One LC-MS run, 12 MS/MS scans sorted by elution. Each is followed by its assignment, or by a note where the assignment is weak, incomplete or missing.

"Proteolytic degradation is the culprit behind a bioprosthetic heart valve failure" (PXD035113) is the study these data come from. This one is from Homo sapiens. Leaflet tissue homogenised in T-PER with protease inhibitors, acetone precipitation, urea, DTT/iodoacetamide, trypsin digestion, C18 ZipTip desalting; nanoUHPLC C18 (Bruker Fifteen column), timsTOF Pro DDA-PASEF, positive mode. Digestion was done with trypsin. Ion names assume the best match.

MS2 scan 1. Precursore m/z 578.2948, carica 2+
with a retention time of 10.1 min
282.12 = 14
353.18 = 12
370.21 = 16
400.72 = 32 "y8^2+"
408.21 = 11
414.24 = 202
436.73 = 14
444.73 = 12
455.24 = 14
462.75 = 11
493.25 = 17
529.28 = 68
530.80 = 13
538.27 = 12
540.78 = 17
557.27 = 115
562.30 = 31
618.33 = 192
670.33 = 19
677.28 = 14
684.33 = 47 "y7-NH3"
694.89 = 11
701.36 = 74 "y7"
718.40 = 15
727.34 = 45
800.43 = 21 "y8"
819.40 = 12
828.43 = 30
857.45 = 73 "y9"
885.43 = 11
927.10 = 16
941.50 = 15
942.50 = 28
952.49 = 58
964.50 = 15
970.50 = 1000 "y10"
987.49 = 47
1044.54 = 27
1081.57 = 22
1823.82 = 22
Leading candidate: GQP[+15.9949]GVPGVP[+15.9949]GMK, probability 20%; or GQP[+15.9949]GVP[+15.9949]GVPGMK, probability 15%
Positional isomers that this scan does not fully resolve.
Measured neutral mass: 1154.575 Da

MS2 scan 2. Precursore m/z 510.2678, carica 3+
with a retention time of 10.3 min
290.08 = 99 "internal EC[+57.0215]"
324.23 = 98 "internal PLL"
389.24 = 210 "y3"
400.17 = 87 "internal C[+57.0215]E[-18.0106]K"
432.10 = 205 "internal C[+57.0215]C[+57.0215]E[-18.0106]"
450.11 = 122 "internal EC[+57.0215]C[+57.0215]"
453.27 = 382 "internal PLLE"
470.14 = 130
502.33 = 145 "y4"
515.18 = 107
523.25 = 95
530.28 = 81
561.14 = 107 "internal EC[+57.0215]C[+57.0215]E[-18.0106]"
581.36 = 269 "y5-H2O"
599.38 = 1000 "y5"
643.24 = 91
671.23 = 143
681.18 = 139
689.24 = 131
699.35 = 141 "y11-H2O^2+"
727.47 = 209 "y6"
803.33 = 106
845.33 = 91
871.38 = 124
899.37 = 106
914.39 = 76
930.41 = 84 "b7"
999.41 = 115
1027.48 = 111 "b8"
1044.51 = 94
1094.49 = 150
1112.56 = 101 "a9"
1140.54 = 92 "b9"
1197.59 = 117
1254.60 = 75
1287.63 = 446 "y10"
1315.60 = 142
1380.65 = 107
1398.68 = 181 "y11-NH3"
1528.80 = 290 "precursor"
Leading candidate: LKEC[+57.0215]C[+57.0215]E[-18.0106]KPLLEK, probability 20%; or LKE[-18.0106]C[+57.0215]C[+57.0215]EKPLLEK, probability 20%
Positional isomers that this scan does not fully resolve.
Measured neutral mass: 1527.782 Da

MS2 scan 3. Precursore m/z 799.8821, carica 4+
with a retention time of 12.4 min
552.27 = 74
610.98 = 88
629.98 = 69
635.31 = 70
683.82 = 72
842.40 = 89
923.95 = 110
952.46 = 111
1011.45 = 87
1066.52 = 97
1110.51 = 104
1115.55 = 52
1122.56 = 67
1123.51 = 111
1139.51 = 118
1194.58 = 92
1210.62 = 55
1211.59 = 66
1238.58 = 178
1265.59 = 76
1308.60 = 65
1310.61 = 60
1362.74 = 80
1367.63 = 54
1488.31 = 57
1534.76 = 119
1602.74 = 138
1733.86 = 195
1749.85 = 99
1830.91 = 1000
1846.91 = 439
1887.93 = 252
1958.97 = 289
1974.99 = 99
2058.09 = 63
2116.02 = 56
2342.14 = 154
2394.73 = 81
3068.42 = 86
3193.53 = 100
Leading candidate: no confident match
Measured neutral mass: 3195.499 Da

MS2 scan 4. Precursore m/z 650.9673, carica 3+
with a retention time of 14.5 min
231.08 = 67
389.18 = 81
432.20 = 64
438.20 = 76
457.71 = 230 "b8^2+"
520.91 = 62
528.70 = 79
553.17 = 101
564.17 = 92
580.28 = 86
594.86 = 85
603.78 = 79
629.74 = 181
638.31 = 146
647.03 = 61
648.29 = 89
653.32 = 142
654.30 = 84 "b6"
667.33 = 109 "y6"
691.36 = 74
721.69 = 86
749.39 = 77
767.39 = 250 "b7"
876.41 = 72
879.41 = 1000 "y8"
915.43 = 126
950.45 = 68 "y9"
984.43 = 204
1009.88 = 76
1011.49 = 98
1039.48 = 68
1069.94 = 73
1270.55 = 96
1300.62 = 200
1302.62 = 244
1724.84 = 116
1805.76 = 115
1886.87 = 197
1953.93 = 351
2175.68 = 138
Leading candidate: HTASAWLM[+15.9949]SAPN[+0.9840]SGPHNR, probability 85%
Theoretical neutral mass: 1949.8802 Da
Taxon: Homo sapiens
Measured neutral mass: 1949.880 Da

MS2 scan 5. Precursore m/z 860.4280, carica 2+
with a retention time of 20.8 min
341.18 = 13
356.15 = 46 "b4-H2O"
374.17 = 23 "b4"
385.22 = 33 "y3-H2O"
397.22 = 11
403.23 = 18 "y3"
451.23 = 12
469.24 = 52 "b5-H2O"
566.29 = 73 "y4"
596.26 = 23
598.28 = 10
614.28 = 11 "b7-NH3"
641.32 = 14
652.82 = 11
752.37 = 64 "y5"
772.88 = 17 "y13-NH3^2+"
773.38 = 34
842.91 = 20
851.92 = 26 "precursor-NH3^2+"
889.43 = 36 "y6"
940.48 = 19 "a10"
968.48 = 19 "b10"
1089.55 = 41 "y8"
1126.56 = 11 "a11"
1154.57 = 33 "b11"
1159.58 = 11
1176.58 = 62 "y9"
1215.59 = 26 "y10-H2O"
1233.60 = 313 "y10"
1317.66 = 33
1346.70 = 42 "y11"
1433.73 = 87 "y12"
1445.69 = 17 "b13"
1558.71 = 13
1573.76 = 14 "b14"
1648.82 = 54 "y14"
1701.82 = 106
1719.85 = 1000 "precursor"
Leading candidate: ASQSIGSSLHWYQQK, probability 99%
Theoretical neutral mass: 1718.8376 Da
Measured neutral mass: 1718.841 Da

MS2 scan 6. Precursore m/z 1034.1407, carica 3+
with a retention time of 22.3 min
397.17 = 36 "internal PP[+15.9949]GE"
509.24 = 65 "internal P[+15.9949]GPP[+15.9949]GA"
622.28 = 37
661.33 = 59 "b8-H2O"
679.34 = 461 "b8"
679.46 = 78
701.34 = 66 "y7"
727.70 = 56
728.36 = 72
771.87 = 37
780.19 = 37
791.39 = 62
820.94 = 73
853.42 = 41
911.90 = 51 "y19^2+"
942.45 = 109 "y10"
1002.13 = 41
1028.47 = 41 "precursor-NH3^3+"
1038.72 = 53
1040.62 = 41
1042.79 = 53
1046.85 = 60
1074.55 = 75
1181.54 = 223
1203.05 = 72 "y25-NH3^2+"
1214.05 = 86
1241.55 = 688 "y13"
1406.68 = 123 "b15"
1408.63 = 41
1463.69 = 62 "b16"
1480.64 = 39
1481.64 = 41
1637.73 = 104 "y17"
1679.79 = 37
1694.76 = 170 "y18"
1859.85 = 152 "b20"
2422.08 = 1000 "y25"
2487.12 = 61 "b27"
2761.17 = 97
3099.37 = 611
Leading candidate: GLP[+15.9949]GPP[+15.9949]GAP[+15.9949]GPQGFQGPP[+15.9949]GEP[+15.9949]GEP[+15.9949]GASGPMGPR, probability 35%
Measured neutral mass: 3099.400 Da

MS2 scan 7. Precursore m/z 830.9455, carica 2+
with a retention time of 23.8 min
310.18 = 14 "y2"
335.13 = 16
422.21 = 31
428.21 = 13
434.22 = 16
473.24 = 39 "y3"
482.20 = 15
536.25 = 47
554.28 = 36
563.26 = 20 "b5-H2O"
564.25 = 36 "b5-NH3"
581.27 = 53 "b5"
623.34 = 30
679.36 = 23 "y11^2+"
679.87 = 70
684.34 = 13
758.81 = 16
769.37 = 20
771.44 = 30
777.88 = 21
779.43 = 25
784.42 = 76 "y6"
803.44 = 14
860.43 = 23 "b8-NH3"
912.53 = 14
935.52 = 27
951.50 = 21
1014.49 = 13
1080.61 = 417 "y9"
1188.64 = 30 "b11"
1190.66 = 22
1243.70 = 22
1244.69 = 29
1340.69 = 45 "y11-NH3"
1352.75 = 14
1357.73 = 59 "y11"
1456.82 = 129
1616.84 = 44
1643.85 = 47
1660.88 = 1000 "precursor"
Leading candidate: GFVNYPAKPTLYYK, probability 90%
Theoretical neutral mass: 1659.8661 Da
Taxon: Homo sapiens
Measured neutral mass: 1659.876 Da
Cleavage: one end was not made by the enzyme

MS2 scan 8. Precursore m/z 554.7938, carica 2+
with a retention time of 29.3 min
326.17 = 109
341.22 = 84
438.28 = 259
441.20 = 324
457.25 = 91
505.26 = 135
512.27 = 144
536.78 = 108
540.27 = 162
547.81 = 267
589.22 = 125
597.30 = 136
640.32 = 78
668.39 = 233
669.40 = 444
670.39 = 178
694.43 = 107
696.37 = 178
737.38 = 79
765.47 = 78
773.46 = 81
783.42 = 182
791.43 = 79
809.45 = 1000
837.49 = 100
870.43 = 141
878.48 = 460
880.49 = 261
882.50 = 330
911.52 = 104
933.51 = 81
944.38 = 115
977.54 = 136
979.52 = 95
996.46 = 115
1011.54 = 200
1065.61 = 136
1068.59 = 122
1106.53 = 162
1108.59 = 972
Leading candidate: no peptide assigned
Measured neutral mass: 1107.573 Da

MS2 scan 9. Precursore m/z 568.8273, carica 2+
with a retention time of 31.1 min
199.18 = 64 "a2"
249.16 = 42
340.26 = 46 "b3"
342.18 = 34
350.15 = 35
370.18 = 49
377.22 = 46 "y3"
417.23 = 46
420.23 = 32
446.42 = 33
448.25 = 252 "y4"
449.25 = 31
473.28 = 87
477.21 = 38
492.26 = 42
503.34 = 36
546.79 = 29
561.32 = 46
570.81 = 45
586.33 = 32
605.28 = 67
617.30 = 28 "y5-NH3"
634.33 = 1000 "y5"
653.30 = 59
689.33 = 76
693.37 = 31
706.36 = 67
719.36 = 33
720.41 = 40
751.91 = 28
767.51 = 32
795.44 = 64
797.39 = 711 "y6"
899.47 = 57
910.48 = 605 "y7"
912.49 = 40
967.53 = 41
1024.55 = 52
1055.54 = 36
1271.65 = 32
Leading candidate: LLIYWASTR[+14.0157], probability 85%
Theoretical neutral mass: 1135.6390 Da
Taxon: Homo sapiens
Measured neutral mass: 1135.640 Da

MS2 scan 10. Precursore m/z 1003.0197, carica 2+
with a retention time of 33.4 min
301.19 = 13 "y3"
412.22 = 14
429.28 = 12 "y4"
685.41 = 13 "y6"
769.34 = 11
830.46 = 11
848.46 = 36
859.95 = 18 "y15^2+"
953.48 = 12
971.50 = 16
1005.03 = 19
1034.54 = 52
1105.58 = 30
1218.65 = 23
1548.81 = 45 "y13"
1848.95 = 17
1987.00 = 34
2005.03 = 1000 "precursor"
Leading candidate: ASQGIS[-18.0106]NYLAWFQQKPGK, probability 35%
Measured neutral mass: 2004.025 Da

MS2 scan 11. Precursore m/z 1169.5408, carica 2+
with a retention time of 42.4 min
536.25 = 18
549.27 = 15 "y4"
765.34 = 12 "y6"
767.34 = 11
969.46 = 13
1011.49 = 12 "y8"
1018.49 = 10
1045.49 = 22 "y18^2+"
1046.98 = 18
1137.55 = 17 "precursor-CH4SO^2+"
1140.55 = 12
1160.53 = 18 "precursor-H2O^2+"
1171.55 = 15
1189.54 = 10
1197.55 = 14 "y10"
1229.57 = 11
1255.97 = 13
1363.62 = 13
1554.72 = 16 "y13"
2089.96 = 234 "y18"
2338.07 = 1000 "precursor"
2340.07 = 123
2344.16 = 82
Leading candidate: TFPGFFSPM[+15.9949]LGEFVSETE[+57.0215]SR, probability 25%; or TFPGFFSP[+15.9949]MLGEFVSETE[+57.0215]SR, probability 10%
Positional isomers that this scan does not fully resolve.
Measured neutral mass: 2337.067 Da

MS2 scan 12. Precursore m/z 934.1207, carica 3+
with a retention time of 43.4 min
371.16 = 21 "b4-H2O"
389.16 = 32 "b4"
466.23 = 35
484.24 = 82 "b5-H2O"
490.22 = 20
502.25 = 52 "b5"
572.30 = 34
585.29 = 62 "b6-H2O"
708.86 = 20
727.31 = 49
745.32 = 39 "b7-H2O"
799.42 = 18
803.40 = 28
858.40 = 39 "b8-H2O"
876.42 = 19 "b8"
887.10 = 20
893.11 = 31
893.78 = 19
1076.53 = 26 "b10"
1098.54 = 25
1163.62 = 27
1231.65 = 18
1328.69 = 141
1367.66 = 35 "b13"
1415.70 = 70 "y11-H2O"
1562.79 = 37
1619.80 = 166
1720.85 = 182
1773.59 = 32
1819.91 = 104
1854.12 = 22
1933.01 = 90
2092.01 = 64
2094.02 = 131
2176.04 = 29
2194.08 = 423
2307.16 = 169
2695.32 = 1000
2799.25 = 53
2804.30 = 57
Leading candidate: ESATITC[+57.0215]LVTGFSPAD[+57.0215]VFVQWMQR, probability 20%; or ESATITC[+57.0215]LVTGFSPADVFVQWM[+57.0215]QR, probability 15%
Positional isomers that this scan does not fully resolve.
Measured neutral mass: 2799.340 Da